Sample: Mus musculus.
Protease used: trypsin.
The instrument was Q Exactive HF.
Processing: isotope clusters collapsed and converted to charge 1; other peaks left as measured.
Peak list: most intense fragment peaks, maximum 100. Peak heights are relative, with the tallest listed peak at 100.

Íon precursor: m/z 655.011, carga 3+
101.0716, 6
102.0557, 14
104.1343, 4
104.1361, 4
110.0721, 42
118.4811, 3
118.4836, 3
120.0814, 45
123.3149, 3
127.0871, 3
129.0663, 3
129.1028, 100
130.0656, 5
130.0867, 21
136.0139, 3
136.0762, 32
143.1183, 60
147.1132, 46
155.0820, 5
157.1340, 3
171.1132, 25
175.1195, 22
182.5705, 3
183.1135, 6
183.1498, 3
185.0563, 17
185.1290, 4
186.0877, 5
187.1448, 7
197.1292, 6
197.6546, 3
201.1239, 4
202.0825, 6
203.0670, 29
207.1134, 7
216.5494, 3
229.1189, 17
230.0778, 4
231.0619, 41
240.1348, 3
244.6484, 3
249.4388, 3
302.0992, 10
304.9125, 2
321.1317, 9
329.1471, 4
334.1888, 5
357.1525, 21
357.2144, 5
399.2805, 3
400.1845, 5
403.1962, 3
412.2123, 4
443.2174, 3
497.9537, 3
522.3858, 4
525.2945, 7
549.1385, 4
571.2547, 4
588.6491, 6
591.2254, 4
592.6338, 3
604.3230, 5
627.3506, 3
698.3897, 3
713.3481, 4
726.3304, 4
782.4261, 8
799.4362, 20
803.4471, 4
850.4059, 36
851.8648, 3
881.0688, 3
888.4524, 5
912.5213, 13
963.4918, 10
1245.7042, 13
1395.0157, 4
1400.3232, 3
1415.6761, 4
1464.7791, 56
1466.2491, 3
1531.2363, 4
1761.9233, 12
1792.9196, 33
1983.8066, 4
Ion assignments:
175.12 → y1
604.32 → y9²⁺
1464.78 → y12
782.43 → y13²⁺
1792.92 → y15
171.11 → b2
400.18 → b4
888.45 → y15-NH3²⁺
143.12 → a2
329.15 → int(VND)
357.21 → int(VSGL)
101.07 → Imm-Q
102.06 → Imm-E
120.08 → Imm-F
Candidate: AVNDVSGLKQC[+57.0215]LAEFRR
Chance of being right: 90%
PTMs: carbamidomethylation on C11; Calculated monoisotopic mass: 1962.0105 Da; Intensity explained: 29%; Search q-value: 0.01; Protein match: Probable rRNA-processing protein EBP2 (Ebna1bp2, Q9D903); Species: Mus musculus; Measured neutral mass: 1962.011 Da; Order not shown by the fragments: A1-V2, N3-D4, S6-L8, K9-R16